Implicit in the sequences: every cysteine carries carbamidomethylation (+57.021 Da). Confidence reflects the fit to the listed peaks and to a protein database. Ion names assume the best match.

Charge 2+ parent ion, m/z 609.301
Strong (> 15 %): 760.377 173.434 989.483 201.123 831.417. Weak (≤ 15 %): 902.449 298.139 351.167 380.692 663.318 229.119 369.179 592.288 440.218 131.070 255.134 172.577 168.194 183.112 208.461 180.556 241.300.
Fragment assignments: y5 592.288; y6 +A 663.318; y7 +P 760.377; y7++ 380.692; y8 +A 831.417; y9 +A 902.449; y10 +S 989.483; b2 +EV 229.119; b3-H2O 298.139; b4-H2O 369.179; b5-H2O 440.218; a2 201.123
Candidate peptides:
* EVSAAPAICSGR, confident
Modified residues: only the fixed ones
Formula: C49H84N16O18S
Intensity explained: 73%
Species: Mus musculus

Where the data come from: The origin of the sample is Mus musculus. Recorded for this sample: material: testis lysate; treatment: SLX/SLXL1 antibody immunoprecipitation. Enzyme used for proteolysis: trypsin. These are HCD spectra.